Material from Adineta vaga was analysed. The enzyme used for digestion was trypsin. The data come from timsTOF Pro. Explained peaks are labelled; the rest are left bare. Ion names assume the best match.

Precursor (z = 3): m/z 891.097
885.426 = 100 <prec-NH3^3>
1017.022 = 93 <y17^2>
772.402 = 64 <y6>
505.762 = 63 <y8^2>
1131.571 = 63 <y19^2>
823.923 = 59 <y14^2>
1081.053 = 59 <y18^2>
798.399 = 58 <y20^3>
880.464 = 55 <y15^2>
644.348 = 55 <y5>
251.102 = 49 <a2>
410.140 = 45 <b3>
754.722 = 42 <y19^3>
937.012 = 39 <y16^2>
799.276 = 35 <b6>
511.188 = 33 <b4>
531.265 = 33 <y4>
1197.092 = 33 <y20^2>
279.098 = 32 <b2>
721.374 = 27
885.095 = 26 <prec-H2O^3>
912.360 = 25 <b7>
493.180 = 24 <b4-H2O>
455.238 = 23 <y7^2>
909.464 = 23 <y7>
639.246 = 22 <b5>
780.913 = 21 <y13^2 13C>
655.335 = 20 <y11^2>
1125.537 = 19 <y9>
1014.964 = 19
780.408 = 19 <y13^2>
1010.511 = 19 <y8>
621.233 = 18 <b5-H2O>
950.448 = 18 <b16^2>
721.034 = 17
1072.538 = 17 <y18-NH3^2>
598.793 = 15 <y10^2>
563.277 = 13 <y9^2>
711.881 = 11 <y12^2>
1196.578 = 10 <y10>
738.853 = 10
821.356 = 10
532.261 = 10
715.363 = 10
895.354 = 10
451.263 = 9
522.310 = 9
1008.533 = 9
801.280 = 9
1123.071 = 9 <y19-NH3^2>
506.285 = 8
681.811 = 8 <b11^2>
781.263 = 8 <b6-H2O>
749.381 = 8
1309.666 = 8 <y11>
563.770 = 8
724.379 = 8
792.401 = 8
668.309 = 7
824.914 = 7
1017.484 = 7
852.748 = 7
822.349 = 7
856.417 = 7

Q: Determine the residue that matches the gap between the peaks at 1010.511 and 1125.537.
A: The gap amounts to 115.026; the matching residue is aspartate (D) at residue mass 115.027.

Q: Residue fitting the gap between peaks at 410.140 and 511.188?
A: The gap equals 101.048 and corresponds to threonine (T), which has a residue mass of 101.048.

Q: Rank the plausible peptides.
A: DYMTQC(+57.02)ILSHILADTHQINQNR (confidence 90%)